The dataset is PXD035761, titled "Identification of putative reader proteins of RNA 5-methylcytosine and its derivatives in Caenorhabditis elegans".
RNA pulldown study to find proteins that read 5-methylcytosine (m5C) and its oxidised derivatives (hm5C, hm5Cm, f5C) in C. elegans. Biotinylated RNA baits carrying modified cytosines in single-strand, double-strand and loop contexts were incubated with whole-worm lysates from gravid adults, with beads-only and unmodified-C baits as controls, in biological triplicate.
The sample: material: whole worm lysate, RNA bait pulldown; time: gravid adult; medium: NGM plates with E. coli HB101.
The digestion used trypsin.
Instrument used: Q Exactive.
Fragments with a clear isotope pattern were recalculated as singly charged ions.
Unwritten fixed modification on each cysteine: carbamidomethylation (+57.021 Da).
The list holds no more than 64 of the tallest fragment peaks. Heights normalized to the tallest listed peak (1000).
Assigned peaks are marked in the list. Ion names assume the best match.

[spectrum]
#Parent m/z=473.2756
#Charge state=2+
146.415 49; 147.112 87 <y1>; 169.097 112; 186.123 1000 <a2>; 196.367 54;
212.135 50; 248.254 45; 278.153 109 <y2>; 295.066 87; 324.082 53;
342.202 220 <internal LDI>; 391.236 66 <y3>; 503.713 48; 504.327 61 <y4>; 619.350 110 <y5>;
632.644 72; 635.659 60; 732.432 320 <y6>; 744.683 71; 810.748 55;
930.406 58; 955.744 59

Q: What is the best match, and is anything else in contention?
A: NVLDILMK, 95%

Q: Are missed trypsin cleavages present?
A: None were missed.

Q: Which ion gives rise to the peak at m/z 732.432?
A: It is y6 at m/z 732.432: the last 6 residues (LDILMK), charge 1+.

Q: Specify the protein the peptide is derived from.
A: UPF3 domain-containing protein (smg-4, Q8WQF3), residues 205 to 212.

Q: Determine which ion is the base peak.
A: mz=186.123; ion=a2; description=the first 2 residues (NV), charge 1+, minus CO